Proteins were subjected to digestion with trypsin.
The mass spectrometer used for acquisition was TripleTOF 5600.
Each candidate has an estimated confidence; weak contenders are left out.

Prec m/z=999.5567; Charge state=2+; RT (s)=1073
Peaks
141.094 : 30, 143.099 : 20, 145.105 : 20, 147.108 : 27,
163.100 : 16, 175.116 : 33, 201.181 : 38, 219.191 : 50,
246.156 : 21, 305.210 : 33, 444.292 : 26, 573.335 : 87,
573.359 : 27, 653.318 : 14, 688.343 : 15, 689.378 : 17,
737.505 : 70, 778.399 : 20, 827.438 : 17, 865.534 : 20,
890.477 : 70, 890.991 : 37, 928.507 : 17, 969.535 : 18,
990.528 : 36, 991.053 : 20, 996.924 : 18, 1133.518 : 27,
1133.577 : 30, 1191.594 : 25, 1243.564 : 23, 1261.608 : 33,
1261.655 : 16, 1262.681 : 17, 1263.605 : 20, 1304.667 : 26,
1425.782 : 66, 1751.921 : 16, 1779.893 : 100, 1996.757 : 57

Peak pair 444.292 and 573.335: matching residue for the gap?
The difference is 129.043, which corresponds to glutamate (E), residue mass 129.043.

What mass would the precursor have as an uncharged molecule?
Mass (neutral) 1997.099 Da, computed as (m/z − 1.00728) × 2.

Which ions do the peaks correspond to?
175.116 is y1 +R, 246.156 is y2 +A, 444.292 is y4 +VV, 573.335 is y5 +E, 1261.608 is y11, 737.505 is b1 +(itraq8)-K(itraq8), 1425.782 is b7, 827.438 is b9++ +EV, 1243.564 is y11-H2O, 991.053 is precursor-NH3++, 305.210 is tag ion

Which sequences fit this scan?
1. (itraq8)-K(itraq8)QGAWMDEVVAR (98%)

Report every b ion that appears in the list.
b1, b7 and b9.

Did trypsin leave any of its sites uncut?
1, located after K1.

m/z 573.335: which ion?
Peak m/z 573.335 -> y5: the last 5 residues (EVVAR), charge 1+.